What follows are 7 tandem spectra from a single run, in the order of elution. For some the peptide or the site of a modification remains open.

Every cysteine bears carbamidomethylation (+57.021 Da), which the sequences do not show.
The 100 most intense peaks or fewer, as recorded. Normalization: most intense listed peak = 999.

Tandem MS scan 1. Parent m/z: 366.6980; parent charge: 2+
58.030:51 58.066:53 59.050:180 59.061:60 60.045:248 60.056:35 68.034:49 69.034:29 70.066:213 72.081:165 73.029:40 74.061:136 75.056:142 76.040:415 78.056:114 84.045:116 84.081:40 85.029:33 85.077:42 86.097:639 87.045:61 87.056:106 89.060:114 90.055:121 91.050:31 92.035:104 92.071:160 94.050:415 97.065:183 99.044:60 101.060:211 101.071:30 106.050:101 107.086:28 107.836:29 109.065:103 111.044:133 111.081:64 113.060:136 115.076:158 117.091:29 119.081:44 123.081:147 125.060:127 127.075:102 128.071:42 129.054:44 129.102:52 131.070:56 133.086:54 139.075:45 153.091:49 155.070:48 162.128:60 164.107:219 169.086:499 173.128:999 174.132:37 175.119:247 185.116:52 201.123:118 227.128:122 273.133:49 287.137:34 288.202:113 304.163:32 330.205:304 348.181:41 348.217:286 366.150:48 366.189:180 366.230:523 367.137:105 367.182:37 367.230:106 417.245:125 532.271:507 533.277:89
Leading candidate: unidentified

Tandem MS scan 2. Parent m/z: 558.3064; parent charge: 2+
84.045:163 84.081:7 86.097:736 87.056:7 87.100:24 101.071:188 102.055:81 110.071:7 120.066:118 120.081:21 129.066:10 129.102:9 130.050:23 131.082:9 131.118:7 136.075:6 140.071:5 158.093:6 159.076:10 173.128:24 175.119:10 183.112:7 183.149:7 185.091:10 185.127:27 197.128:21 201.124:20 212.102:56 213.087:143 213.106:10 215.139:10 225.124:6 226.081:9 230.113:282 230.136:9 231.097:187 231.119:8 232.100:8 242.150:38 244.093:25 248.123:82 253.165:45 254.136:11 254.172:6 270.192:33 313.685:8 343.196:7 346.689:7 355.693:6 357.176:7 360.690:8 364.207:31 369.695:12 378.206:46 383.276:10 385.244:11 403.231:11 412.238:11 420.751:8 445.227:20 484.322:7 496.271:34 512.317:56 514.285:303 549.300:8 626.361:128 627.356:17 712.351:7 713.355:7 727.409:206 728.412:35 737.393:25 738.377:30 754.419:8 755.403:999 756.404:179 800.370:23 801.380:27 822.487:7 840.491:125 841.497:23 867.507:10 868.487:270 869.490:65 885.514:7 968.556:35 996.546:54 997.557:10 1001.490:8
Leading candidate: not identified

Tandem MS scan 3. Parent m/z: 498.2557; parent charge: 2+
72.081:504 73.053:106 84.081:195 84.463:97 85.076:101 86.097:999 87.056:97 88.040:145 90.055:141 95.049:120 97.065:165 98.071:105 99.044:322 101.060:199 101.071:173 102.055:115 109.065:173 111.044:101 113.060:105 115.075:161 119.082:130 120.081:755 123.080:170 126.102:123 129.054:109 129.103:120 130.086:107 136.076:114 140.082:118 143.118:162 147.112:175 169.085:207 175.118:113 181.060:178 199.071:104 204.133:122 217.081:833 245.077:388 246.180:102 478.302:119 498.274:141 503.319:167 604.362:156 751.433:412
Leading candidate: DEFTSGLVK
Confidence: good, 90%
Could also be: none
Modified residues: none | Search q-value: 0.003
Annotation: {"86.097": "immonium L/I", "217.081": "a2", "120.081": "immonium F", "72.081": "immonium V", "751.433": "y7", "245.077": "b2", "84.081": "immonium K-NH3", "147.112": "y1", "503.319": "y5", "604.362": "y6", "88.040": "a1", "129.103": "y1-H2O", "102.055": "immonium E", "130.086": "y1-NH3", "246.180": "y2"}

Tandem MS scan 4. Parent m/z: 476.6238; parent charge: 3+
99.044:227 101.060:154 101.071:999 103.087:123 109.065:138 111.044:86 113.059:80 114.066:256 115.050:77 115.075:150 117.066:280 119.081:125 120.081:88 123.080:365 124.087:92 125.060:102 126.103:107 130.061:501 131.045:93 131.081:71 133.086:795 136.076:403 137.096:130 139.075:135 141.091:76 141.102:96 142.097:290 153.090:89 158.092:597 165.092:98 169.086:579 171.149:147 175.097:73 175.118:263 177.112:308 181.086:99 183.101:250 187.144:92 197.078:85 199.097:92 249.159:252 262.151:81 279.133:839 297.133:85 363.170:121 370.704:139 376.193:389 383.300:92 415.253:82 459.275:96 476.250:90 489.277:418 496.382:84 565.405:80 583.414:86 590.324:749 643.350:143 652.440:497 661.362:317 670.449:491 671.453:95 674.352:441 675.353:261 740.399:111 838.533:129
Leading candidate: no reliable match

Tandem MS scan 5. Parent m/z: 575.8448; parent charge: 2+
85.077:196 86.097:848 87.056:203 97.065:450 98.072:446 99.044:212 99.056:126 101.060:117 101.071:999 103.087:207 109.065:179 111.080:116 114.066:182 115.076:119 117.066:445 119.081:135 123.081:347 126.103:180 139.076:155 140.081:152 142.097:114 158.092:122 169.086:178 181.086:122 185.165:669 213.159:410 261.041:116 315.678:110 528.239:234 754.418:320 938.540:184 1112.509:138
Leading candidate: LVLALLHEDK
Confidence: speculative, 30%
Could also be: none
Annotation: {"86.097": "immonium L/I", "185.165": "a2", "213.159": "b2", "754.418": "y6", "528.239": "y4", "938.540": "y8"}

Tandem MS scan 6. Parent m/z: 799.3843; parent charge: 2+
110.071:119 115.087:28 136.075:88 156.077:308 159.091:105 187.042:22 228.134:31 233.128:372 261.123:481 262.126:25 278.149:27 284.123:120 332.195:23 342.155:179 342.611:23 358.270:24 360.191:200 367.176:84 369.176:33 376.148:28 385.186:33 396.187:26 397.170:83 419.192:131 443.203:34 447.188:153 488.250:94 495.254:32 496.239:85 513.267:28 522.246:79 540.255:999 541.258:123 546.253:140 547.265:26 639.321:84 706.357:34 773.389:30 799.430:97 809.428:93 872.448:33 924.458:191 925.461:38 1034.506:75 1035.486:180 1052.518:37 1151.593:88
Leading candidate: not identified

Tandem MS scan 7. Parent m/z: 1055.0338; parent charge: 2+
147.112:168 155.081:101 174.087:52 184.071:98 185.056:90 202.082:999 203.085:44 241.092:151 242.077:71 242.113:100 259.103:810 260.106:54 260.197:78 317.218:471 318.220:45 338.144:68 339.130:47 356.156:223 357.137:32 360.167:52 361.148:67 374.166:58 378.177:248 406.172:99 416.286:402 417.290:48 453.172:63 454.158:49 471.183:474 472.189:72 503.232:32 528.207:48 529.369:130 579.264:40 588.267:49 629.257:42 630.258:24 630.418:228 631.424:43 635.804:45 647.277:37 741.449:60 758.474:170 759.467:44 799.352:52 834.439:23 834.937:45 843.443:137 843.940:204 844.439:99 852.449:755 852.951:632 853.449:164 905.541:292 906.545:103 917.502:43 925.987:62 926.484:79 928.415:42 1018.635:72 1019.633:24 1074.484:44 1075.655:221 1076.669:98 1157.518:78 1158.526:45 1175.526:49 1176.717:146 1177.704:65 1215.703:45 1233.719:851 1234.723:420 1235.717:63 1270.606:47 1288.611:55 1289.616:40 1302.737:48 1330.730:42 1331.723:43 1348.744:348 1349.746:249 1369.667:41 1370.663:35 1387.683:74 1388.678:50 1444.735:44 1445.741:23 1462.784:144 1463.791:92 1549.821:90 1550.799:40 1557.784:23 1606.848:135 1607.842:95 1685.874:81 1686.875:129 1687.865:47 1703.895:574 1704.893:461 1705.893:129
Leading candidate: not identified

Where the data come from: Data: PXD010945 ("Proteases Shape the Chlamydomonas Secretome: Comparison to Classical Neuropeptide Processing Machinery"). The material is from Chlamydomonas reinhardtii. Sample details: material: soluble secretome of mating gametes; extract: SDS-PAGE gel slice, tryptic digest. The sample was digested using trypsin. Acquisition instrument: Orbitrap Fusion.